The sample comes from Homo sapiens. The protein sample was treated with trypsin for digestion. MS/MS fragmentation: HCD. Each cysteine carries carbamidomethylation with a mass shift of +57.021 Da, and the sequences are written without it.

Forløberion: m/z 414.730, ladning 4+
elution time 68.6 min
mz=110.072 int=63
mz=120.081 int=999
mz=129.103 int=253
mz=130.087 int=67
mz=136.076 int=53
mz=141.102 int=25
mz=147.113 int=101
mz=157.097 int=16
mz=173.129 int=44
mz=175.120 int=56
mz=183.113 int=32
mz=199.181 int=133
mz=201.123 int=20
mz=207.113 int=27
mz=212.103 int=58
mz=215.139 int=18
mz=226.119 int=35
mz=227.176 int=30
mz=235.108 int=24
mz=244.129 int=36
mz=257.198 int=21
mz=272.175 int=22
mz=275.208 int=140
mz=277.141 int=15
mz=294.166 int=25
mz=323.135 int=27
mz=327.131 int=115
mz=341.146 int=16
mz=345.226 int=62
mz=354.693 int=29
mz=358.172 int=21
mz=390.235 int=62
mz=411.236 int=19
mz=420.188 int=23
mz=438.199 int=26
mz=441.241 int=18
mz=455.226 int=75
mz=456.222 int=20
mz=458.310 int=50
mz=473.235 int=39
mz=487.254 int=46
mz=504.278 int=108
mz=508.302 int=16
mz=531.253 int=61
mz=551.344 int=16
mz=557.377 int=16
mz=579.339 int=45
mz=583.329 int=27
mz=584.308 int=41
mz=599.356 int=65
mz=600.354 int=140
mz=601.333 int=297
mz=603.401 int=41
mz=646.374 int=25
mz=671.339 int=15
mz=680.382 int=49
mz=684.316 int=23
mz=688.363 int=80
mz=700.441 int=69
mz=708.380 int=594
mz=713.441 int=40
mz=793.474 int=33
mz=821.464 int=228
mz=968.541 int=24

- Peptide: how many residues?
  14 residues in total.

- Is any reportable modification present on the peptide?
  None to report.

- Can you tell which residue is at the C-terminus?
  K, that is, lysine.

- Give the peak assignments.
  147.113 (y1+); 275.208 (y2+); 390.235 (y3+); 504.278 (y4+); 601.333 (y5+); 688.363 (y6+); 294.166 (b2+); 508.302 (b4+); 579.339 (b5+); 708.380 (b6+); 354.693 (b6++); 821.464 (b7+); 411.236 (b7++); 968.541 (b8+); 129.103 (y1-H2O+); 130.087 (y1-NH3+); 257.198 (y2-H2O+); 487.254 (y4-NH3+); 244.129 (y4-NH3++); 584.308 (y5-NH3+); 671.339 (y6-NH3+); 277.141 (b2-NH3+); 551.344 (a5+); 680.382 (a6+); 793.474 (a7+); 207.113 (internal FS-CO); 212.103 (internal PN); 215.139 (internal IT); 235.108 (internal FS); 327.131 (internal PND); 358.172 (internal NDK); 455.226 (internal PNDK); 110.072 (imm H); 120.081 (imm F)

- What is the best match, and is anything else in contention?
  HRITAEIFSPNDKK
Assignment confidence: confident
Alternatives: none

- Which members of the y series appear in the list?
  y1, y2, y3, y4, y5 and y6.

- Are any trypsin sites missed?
  2 altogether: after R2 and K13.

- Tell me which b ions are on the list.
  b2, b4, b5, b6, b7 and b8.

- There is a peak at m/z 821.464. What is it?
  m/z 821.464 represents b7+, namely the first 7 residues (HRITAEI), charge 1+.